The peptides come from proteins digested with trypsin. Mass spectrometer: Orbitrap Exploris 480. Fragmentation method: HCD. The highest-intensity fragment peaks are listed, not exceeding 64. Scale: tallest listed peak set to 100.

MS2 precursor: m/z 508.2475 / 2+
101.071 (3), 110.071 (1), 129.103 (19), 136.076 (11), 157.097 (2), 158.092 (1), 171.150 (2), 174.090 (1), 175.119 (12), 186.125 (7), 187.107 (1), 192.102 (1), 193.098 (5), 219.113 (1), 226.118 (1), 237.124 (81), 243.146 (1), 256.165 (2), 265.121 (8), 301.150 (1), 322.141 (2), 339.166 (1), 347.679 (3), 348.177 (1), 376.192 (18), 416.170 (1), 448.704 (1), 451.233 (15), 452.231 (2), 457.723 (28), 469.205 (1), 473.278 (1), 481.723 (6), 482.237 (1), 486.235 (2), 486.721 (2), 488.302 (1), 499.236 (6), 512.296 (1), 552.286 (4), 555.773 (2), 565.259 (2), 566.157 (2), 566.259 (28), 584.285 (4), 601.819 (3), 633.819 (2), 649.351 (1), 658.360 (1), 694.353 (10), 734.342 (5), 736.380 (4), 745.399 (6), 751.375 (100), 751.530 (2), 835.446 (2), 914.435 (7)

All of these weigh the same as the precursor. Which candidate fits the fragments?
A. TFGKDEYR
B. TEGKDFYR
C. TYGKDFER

Option: C; peptide: TYGKDFER.

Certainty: 0.99
Fragment matches:
mz,ion
136.076,imm. Y
158.092,y1-NH3
175.119,y1
186.125,internal GK
237.124,a2
265.121,b2
301.150,internal GKD
322.141,b3
339.166,y5-NH3++
347.679,y5++
376.192,y6++
451.233,y3
457.723,y7++
565.259,b5
566.259,y4
694.353,y5
734.342,y6-NH3
751.375,y6
914.435,y7